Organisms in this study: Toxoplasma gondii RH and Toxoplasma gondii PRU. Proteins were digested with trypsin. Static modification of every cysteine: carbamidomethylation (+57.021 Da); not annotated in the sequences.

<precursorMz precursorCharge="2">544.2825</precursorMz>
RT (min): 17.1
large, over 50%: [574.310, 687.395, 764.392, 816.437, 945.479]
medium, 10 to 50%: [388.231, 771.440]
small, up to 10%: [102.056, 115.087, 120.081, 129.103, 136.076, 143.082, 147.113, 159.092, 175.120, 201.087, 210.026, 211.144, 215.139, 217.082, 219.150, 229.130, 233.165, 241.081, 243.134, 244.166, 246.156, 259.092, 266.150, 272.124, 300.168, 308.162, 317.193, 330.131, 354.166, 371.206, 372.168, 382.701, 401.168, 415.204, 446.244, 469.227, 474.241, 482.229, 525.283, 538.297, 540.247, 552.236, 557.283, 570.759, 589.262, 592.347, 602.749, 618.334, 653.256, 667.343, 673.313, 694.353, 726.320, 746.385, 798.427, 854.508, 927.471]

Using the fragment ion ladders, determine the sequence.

The precursor is at m/z 544.2825, its charge is 2+, and its neutral mass is 1086.550 Da.

y ladder, read from the C-terminal end, beginning with water plus a proton (19.018):
y1 175.120: +156.102 = R
y2 246.156: +71.036 = A
y3 317.193: +71.037 = A
y4 388.231: +71.038 = A
y5 574.310: +186.079 = W
y6 687.395: +113.085 = L/I
y7 816.437: +129.042 = E
y8 945.479: +129.042 = E
Whole peptide (MH+) minus the last y ion: 142.08 = maybe A + A

b-ion series, N-terminus onward, starting at 1.007 (a proton):
b2 143.082: +142.075 = maybe A + A
b3 272.124: +129.042 = E
b4 401.168: +129.044 = E

Putting the steps together: [142.075]EELWAAAR. This is not a full sequence. Leu and Ile weigh the same, so both are written L.

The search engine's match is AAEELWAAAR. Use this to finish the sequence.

142.075 Da is AA, whose residues add up to 142.074.
Whole peptide: calculated 1086.546 Da, measured 1086.550.

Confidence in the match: very strong
Peak labels:
- y5, 574.310
- y6, 687.395
- y7, 816.437
- y8, 945.479
- y4, 388.231
- y7-H2O, 798.427
- y1, 175.120
- y3, 317.193
- y5-NH3, 557.283
- b2, 143.082
- y8-H2O, 927.471
- int(EE), 259.092
- b3, 272.124
- y4-NH3, 371.206
- y3-NH3, 300.168
- b4, 401.168
- int(AE), 201.087
- a2, 115.087
- int(AEE), 330.131
- int(EE-H2O), 241.081
- int(EL-CO), 215.139
- y2, 246.156
- int(EL), 243.134
- imm. E, 102.056
- imm. W, 159.092
- y2-NH3, 229.130